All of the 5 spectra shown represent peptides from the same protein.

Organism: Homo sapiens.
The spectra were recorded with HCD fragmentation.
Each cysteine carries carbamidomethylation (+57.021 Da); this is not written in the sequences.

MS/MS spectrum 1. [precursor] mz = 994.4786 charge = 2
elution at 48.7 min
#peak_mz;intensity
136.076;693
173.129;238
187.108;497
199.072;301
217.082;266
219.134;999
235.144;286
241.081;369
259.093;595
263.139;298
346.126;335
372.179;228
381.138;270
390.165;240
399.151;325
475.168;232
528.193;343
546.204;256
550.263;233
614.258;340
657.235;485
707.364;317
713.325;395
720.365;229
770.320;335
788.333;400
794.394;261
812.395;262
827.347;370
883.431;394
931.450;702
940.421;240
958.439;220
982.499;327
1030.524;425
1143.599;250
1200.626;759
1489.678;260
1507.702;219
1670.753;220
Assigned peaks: 219.134 y2, 1200.626 y11, 931.450 y8, 136.076 Imm-Y, 259.093 int. EE, 187.108 int. VS, 657.235 b6-18, 1030.524 y9, 788.333 b7, 827.347 b8-18, 241.081 int. EE-18, 528.193 b5-18, 346.126 int. SEE, 770.320 b7-18, 399.151 b4-18, 707.364 y6, 199.072 int. SE-18, 263.139 int. YV, 235.144 int. YV-28, 217.082 int. SE, 794.394 y7, 1489.678 b14-18, 546.204 b5, 1143.599 y10, 390.165 int. PEY, 940.421 b9-18, 475.168 int. SEEE, 372.179 int. EEL, 1670.753 b15, 958.439 b9, 1507.702 b14
Interpretation: EASEEELGLVHSPEYVSL - 98%

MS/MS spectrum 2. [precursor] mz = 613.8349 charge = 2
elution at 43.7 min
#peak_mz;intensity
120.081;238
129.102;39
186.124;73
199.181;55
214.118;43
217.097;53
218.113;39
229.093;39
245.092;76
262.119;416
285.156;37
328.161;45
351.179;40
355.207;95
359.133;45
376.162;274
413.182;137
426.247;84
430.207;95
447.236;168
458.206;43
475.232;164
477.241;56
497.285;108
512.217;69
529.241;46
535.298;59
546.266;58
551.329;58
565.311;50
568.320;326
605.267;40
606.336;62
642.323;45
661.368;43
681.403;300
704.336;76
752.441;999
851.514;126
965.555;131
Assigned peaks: 752.441 y8, 262.119 b2, 568.320 y6, 681.403 y7, 376.162 b3, 120.081 Imm-F, 447.236 a4, 475.232 b4, 965.555 y10, 851.514 y9, 497.285 y5, 355.207 y3, 426.247 y4, 245.092 b2-17, 186.124 int. NV-28, 546.266 b5, 529.241 b5-17, 328.161 int. NNV, 359.133 b3-17, 642.323 b6-17, 458.206 b4-17, 214.118 int. NV, 351.179 int. AAAH, 129.102 y1-18, 229.093 int. NN, 285.156 int. NVA
Interpretation: FNNVAIAAAHAK - 98%

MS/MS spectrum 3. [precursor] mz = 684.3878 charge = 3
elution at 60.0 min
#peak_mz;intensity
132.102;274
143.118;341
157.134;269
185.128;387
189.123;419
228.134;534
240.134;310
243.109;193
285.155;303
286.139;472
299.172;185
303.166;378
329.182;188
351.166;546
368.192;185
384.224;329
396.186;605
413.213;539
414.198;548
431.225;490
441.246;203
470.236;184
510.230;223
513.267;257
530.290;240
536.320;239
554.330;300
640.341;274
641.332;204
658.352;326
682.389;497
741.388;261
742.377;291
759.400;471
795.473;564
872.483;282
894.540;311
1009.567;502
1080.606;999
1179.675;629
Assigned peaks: 1080.606 b12, 1179.675 b13, 795.473 b9, 414.198 y4-17, 413.213 y4-18, 228.134 int. VQ, 1009.567 b11, 682.389 b8, 431.225 y4, 286.139 y3-17, 759.400 y8, 189.123 y2, 185.128 b2, 303.166 y3, 384.224 b5, 658.352 y7, 894.540 b10, 285.155 y3-18, 554.330 b7, 742.377 y8-17, 872.483 y9, 132.102 y1, 157.134 a2, 741.388 y8-18, 513.267 y5-17, 530.290 y5, 536.320 b7-18, 441.246 b6, 243.109 int. QN, 329.182 int. TGAV, 299.172 int. GLQ
Interpretation: LAAGAGLQLVDAVLTGAVQNGL - 99%

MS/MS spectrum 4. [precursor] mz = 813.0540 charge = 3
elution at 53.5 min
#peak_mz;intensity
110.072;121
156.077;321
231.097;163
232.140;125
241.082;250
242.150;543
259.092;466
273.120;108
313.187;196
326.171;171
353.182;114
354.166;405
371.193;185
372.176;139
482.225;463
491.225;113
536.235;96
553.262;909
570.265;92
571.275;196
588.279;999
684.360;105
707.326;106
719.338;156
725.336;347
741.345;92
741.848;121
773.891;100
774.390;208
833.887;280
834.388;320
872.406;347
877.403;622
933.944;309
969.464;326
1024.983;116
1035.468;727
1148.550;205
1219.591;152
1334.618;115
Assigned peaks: 588.279 y5, 553.262 b5-18, 1035.468 y8, 877.403 y15^2, 242.150 int. LQ, 259.092 b2, 482.225 b4-18, 354.166 b3-18, 872.406 y7, 725.336 y6, 969.464 y17^2, 156.077 y1, 834.388 y14^2 iso1, 933.944 y16^2, 833.887 y14^2, 241.082 b2-18, 1148.550 y9, 571.275 b5, 313.187 int. LQA, 371.193 int. ELQ, 231.097 a2, 1219.591 y10, 372.176 b3, 741.848 y12^2 iso1, 110.072 Imm-H, 1024.983 y18-17^2, 1334.618 y11, 353.182 int. ELQ-18, 491.225 y4, 273.120 int. SGQ, 707.326 y6-18, 684.360 b6, 741.345 y12^2, 570.265 y5-18
Interpretation: EELQALSGQFDAIYFHPSTFH - 99%

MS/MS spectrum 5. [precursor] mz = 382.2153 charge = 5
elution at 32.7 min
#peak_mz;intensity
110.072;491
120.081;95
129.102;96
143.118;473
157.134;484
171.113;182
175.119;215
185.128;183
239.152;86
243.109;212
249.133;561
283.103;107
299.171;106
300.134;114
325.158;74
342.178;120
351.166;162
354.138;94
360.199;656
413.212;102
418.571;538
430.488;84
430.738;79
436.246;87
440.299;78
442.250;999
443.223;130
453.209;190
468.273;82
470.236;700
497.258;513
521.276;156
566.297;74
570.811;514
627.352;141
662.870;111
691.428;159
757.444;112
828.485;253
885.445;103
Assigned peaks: 442.250 y12^3, 470.236 b5, 360.199 y3, 249.133 y4^2, 418.571 y11^3, 570.811 y10^2, 497.258 y4, 110.072 Imm-H, 157.134 int. LA-28, 143.118 a2, 175.119 y1, 243.109 int. QN, 453.209 b5-17, 185.128 int. LA, 171.113 b2, 521.276 y9^2, 627.352 y11^2, 443.223 y8^2, 342.178 int. VQN, 662.870 y12^2, 299.171 b3, 885.445 y8, 413.212 b4, 440.299 int. ALVR, 566.297 b6-17
Interpretation: AVQNGLALVRPPGHHGQR - 99%

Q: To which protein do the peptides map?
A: Polyamine deacetylase HDAC10 (HDAC10, Q969S8).

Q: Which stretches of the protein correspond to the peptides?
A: EASEEELGLVHSPEYVSL (54-71), EELQALSGQFDAIYFHPSTFH (81-101), LAAGAGLQLVDAVLTGAVQNGL (105-126), AVQNGLALVRPPGHHGQR (121-138), FNNVAIAAAHAK (147-158).

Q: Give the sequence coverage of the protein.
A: Covered residues: 85/669 (13%).